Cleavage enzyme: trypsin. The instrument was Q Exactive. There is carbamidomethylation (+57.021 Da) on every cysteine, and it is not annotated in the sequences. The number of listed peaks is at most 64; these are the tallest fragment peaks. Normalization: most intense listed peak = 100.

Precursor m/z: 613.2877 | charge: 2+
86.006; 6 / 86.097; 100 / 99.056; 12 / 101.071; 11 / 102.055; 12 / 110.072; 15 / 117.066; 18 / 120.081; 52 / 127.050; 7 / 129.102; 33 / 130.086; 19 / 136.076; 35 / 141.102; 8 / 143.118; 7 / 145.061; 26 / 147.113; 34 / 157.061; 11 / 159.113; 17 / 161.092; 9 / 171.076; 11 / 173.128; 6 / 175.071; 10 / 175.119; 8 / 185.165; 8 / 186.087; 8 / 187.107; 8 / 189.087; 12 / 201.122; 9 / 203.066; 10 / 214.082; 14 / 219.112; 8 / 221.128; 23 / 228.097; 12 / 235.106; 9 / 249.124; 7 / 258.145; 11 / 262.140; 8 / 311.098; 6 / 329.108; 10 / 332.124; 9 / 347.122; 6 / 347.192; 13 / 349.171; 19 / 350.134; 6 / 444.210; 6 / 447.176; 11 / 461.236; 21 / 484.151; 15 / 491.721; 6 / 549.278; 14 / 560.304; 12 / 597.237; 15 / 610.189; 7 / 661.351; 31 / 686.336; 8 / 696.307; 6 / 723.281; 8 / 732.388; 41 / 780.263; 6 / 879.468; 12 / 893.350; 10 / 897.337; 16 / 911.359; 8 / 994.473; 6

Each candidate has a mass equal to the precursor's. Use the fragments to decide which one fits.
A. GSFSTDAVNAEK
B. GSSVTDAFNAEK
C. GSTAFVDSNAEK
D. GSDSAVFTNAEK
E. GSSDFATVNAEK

Option: E; peptide: GSSDFATVNAEK. Looking at matched b and y ions, we get 5 for A, 5 for B, 4 for C, 6 for D and 8 for E.

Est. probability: 99%
Peak identities: 102.06 E immonium; 117.07 a2; 120.08 F immonium; 127.05 b2-H2O; 129.10 y1-H2O; 130.09 y1-NH3; 145.06 b2; 147.11 y1; 214.08 b3-H2O; 258.15 y2-H2O; 329.11 b4-H2O; 332.12 SDF-H2O internal; 347.12 b4; 347.19 y3; 350.13 SDF internal; 444.21 y4-NH3; 461.24 y4; 560.30 y5; 661.35 y6; 732.39 y7